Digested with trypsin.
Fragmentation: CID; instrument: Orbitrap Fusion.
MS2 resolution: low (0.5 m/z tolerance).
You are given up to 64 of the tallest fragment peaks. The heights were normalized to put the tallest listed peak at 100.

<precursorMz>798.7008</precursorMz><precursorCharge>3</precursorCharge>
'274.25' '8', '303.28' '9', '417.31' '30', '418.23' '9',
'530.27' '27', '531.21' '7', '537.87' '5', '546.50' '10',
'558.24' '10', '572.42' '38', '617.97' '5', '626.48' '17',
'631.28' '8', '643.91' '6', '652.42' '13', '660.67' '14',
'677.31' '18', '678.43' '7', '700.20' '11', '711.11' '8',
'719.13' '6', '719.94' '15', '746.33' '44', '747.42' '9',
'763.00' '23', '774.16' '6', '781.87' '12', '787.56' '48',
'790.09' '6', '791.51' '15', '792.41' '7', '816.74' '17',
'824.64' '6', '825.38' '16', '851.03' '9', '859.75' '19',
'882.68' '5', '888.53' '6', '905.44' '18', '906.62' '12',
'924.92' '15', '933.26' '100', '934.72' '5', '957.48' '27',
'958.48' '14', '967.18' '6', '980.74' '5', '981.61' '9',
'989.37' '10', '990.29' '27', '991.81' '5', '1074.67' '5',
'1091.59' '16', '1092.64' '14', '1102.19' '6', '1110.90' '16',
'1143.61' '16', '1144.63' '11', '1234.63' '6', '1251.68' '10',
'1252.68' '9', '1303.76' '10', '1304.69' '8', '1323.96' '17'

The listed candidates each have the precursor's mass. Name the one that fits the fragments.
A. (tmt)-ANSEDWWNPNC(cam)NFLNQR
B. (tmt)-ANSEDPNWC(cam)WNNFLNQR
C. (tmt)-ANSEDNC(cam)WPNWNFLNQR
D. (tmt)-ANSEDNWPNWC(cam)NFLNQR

Selected: B, (tmt)-ANSEDPNWC(cam)WNNFLNQR. A count of matched b and y ions gives 10 for A, 19 for B, 13 for C and 13 for D.

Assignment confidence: almost certain, 99%
What each peak is:
| m/z | ion |
|---|---|
| 303.28 | y2 |
| 417.31 | y3 |
| 530.27 | y4 |
| 677.31 | y5 |
| 791.51 | y6 |
| 905.44 | y7 |
| 1091.59 | y8 |
| 546.50 | y8^2 |
| 1251.68 | y9 |
| 626.48 | y9^2 |
| 882.68 | y13^2 |
| 990.29 | y15^2 |
| 631.28 | b4 |
| 746.33 | b5 |
| 957.48 | b7 |
| 1143.61 | b8 |
| 572.42 | b8^2 |
| 1303.76 | b9 |
| 652.42 | b9^2 |
| 859.75 | b12^2 |
| 933.26 | b13^2 |
| 989.37 | b14^2 |
| 1110.90 | b16^2 |
| 888.53 | y7-NH3 |
| 1234.63 | y9-NH3 |
| 981.61 | y15-H2O^2 |
| 418.23 | y3 isotope |
| 531.21 | y4 isotope |
| 678.43 | y5 isotope |
| 747.42 | b5 isotope |
| 792.41 | y6 isotope |
| 906.62 | y7 isotope |
| 958.48 | b7 isotope |
| 1144.63 | b8 isotope |
| 1252.68 | y9 isotope |
| 1304.69 | b9 isotope |